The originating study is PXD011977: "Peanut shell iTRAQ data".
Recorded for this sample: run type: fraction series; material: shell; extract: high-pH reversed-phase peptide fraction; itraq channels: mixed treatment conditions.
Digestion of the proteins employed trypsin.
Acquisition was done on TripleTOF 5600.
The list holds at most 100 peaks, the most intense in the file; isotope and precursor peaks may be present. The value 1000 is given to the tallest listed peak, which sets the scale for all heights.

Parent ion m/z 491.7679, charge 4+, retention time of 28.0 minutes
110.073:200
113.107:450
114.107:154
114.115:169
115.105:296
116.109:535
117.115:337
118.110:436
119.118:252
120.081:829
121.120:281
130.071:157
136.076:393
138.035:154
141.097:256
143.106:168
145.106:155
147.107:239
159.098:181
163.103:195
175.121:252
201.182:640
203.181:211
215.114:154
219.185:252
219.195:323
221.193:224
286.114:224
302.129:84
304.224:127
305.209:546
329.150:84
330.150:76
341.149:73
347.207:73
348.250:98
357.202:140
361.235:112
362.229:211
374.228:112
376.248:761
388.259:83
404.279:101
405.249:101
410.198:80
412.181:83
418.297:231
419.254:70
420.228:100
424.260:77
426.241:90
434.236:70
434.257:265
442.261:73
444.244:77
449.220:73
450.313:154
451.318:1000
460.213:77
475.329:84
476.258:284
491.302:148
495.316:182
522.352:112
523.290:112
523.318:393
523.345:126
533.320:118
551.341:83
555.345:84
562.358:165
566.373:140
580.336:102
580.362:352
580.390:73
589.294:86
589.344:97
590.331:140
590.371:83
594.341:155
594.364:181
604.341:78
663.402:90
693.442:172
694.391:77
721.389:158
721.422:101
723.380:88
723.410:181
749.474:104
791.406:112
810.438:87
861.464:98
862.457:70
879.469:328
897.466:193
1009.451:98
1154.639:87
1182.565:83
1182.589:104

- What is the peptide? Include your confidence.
  1. [iTRAQ8plex]-AFAESSMATALEK[iTRAQ8plex] (prob. 0.99)

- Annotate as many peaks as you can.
  451.318 -> y1; 376.248 -> b1; 116.109 -> reporter; 113.107 -> reporter; 118.110 -> reporter; 523.318 -> b2; 580.362 -> y2; 117.115 -> reporter; 879.469 -> b6-18; 115.105 -> reporter; 121.120 -> reporter; 119.118 -> reporter; 897.466 -> b6; 495.316 -> a2; 594.364 -> b3; 723.410 -> b4; 693.442 -> y3; 114.115 -> reporter; 562.358 -> y2-18; 721.389 -> y11(2+); 114.107 -> reporter; 374.228 -> y4-17(2+); 348.250 -> a1; 1154.639 -> y8; 810.438 -> b5; 1182.565 -> b9-18; 424.260 -> y5-18(2+)

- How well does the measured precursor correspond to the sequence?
  The expected m/z is 491.7709, making the error -6.1 ppm.

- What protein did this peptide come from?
  Isocitrate dehydrogenase [NADP] (Ahy_A07g032256, A0A444YCA5), residues 192 to 204.

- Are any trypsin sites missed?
  There are none.

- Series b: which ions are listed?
  b1, b2, b3, b4, b5 and b6.